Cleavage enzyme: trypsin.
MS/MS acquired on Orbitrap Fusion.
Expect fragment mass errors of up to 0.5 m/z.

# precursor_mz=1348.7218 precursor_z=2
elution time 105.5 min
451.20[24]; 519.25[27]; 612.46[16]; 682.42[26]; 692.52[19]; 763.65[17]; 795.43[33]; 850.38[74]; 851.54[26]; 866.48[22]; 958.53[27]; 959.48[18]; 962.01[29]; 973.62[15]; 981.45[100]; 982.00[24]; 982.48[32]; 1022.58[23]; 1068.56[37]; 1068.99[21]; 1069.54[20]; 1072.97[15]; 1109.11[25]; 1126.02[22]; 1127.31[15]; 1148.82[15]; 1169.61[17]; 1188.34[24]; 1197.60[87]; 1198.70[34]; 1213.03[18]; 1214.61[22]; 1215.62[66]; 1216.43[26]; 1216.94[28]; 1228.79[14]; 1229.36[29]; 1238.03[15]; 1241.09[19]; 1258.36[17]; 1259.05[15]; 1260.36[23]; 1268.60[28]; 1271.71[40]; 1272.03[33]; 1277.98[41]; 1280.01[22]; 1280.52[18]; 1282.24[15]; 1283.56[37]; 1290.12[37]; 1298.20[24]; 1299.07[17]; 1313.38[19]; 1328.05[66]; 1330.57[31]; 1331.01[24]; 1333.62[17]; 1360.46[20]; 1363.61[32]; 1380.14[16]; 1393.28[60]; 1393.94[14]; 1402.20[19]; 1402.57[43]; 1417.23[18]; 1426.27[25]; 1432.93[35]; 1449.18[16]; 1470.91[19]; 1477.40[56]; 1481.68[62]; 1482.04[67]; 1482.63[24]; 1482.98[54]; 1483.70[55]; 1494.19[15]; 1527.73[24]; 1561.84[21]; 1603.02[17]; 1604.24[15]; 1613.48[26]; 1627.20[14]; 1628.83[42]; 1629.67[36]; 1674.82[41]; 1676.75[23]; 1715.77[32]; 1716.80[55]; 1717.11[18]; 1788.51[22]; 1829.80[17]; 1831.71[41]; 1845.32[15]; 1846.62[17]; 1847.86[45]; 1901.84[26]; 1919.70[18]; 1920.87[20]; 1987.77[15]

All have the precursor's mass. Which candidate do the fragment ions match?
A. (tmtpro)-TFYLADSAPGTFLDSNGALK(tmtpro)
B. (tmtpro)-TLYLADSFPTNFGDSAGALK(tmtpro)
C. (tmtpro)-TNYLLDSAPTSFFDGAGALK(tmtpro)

Result: B, (tmtpro)-TLYLADSFPTNFGDSAGALK(tmtpro).

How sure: 0.99
Peaks accounted for: y1 at 451.20, b2 at 519.25, b3 at 682.42, y4 at 692.52, y5 at 763.65, b4 at 795.43, y6 at 850.38, y6 13C at 851.54, b5 at 866.48, b6 at 981.45, y8 at 1022.58, b7 at 1068.56, y9 at 1169.61, b8-H2O at 1197.60, b8-H2O 13C at 1198.70, b8 at 1215.62, b8 13C at 1216.43, y10 at 1283.56, y12 at 1482.04, b11 at 1527.73, y13 at 1628.83, y13 13C at 1629.67, b12 at 1674.82, y14 at 1715.77, b14-NH3 at 1829.80, y16 at 1901.84